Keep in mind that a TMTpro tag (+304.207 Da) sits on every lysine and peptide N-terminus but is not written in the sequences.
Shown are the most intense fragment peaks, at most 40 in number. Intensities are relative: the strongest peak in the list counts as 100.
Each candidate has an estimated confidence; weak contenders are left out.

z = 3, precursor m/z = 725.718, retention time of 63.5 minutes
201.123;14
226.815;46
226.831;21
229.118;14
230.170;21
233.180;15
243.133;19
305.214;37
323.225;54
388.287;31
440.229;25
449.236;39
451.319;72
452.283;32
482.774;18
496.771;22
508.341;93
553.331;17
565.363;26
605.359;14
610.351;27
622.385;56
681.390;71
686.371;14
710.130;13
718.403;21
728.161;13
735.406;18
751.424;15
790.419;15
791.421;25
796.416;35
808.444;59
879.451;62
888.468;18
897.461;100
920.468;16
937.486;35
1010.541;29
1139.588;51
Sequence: FTGAN[+0.9840]TLEVEGENGK (99%)
Mods: deamidation on N5
Formula: C82[13C]14H153N19[15N]4O33
Calculated mass: 2174.1352 Da
Matched intensity: 67%
Bonds covered: 14 of 14
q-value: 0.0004
Observed mass: 2174.132 Da
Order not fixed by the main ion series: none
Explained peaks: 451.319 = y1 | 508.341 = y2 | 622.385 = y3 | 751.424 = y4 | 808.444 = y5 | 937.486 = y6 | 452.283 = b1 | 553.331 = b2 | 610.351 = b3 | 681.390 = b4 | 796.416 = b5 | 897.461 = b6 | 1010.541 = b7 | 1139.588 = b8 | 605.359 = y3-NH3 | 791.421 = y5-NH3 | 920.468 = y6-NH3 | 879.451 = b6-H2O | 201.123 = EV-CO internal | 229.118 = EV internal | 243.133 = LE internal | 305.214 = tag ion

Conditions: Digested with trypsin. Instrument used: Orbitrap Fusion Lumos.